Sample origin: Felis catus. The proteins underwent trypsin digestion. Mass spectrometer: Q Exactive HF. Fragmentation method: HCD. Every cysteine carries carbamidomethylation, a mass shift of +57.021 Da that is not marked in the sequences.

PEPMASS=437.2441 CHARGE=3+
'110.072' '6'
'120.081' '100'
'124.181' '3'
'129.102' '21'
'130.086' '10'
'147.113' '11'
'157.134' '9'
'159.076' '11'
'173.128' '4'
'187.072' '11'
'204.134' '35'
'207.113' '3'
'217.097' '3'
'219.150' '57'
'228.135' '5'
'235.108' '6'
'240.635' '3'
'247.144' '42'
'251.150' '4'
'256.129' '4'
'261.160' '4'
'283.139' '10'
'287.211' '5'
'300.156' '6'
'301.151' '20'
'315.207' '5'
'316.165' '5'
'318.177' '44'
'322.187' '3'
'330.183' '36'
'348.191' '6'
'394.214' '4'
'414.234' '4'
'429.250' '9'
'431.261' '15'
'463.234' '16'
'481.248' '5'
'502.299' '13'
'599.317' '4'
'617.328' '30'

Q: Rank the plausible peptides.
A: FVFSLVDAINGK - high, 99%

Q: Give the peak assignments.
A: 147.113 [y1] | 204.134 [y2] | 318.177 [y3] | 431.261 [y4] | 502.299 [y5] | 617.328 [y6] | 247.144 [b2] | 394.214 [b3] | 481.248 [b4] | 129.102 [y1-H2O] | 130.086 [y1-NH3] | 301.151 [y3-NH3] | 414.234 [y4-NH3] | 599.317 [y6-H2O] | 463.234 [b4-H2O] | 219.150 [a2] | 159.076 [internal DA-CO] | 187.072 [internal DA] | 207.113 [internal FS-CO] | 217.097 [internal FS-H2O] | 228.135 [internal IN] | 235.108 [internal FS] | 300.156 [internal DAI] | 330.183 [internal FSL-H2O] | 348.191 [internal FSL] | 120.081 [imm F]

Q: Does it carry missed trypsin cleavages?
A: Zero.

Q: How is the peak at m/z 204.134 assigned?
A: m/z 204.134 represents y2, namely the last 2 residues (GK), charge 1+.